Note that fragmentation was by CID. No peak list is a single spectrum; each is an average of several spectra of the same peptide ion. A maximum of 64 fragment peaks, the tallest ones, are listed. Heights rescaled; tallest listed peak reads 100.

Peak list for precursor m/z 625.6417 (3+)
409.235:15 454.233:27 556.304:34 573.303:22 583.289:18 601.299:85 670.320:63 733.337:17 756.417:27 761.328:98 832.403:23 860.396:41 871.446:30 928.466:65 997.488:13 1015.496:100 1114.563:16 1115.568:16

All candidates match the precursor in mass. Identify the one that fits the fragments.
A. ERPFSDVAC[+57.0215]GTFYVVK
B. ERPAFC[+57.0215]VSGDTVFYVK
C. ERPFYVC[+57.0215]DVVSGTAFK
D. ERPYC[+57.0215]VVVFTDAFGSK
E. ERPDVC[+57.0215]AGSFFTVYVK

B, i.e. ERPAFC[+57.0215]VSGDTVFYVK. b and y ions matched to peaks: 1 for A, 11 for B, 0 for C, 0 for D and 2 for E.

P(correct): 99%
Explained peaks: y9 (1015.496), b6 (761.328), b5 (601.299), y8 (928.466), b7 (860.396), y4 (556.304), y7 (871.446), b4 (454.233), y6 (756.417), a7 (832.403), a5 (573.303), b5-H2O (583.289), a6 (733.337), y10 isotope (1115.568), y10 (1114.563), y3 (409.235), y9-H2O (997.488)